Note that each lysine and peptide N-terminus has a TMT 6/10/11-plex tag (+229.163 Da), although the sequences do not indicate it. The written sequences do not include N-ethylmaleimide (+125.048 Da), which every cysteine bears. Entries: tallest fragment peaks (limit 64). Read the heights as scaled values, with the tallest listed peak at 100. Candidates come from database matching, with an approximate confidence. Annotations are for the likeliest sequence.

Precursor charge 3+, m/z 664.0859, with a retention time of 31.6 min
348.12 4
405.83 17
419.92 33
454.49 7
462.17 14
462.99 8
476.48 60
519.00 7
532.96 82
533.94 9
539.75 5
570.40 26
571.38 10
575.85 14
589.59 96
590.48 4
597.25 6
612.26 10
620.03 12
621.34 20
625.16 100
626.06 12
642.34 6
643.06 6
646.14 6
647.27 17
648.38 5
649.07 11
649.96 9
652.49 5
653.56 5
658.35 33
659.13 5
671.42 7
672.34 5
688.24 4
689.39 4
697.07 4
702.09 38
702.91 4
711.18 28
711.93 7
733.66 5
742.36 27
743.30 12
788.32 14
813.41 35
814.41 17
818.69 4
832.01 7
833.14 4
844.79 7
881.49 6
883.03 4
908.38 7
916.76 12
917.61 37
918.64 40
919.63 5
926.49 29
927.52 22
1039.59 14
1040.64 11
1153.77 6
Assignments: 570.40 (y6), 671.42 (y7 +T), 742.36 (y8 +A), 813.41 (y9 +A), 926.49 (y10 +L), 1039.59 (y11 +L), 419.92 (b4²⁺), 476.48 (b5²⁺ +L), 532.96 (b6²⁺ +L), 589.59 (b7²⁺ +L), 625.16 (b8²⁺ +A), 711.18 (b10²⁺ +AT), 788.32 (b12²⁺ +PG), 702.09 (b10-H2O²⁺), 658.35 (precursor-H2O³⁺), 571.38 (y6 iso1), 743.30 (y8 iso1), 814.41 (y9 iso1), 1040.64 (y11 iso1)
Putative IDs:
1. GKGHLLLAATPGLAGR - confident, 99%
Modifications: only the fixed ones
Precursor mass error: +5.3 ppm
Matched intensity: 62%
Source protein: Tapasin (Tapbp, Q9R233)
Residues: 215-230
Order taken from the database: G1-H4, P11-G12, L13-R16

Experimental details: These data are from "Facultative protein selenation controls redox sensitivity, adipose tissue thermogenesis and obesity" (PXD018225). Organism: Mus musculus. Protein digestion was performed with trypsin. Spectra from LTQ Orbitrap Velos, fragmentation method CID. Fragment masses are of low resolution, good to about 0.5 m/z.